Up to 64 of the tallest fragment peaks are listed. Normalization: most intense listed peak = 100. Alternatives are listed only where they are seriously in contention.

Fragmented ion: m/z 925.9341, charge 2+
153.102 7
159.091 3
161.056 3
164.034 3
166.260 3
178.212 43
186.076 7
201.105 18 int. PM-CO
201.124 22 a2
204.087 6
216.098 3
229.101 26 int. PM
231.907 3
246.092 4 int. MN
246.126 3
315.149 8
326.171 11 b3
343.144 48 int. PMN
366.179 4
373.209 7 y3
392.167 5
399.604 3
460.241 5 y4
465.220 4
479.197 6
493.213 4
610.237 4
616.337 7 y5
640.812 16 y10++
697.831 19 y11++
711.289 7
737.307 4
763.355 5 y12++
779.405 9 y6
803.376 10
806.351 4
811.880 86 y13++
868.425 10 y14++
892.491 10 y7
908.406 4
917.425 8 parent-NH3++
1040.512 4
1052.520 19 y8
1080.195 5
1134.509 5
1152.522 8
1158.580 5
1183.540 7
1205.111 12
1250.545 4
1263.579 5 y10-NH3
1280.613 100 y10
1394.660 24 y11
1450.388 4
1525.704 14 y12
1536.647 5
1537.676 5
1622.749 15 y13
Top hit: DIPMNPMC(+57.02)IYRSPEK
Match confidence: almost certain, 99%
Alternative assignments: none
Mods: carbamidomethylation on C8
Chemical formula: C79H127N21O24S3
Error: +0.6 ppm
Bonds covered: 11 of 14
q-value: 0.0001

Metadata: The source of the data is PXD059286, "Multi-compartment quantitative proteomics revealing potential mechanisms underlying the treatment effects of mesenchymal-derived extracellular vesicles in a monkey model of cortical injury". Species: Macaca mulatta. Experimental condition: material: depleted plasma; health: cortical injury of primary motor cortex; time: 14 days after injury (before second infusion). Protease used: trypsin. The measurements used Orbitrap Fusion Lumos as the mass spectrometer and HCD for fragmentation.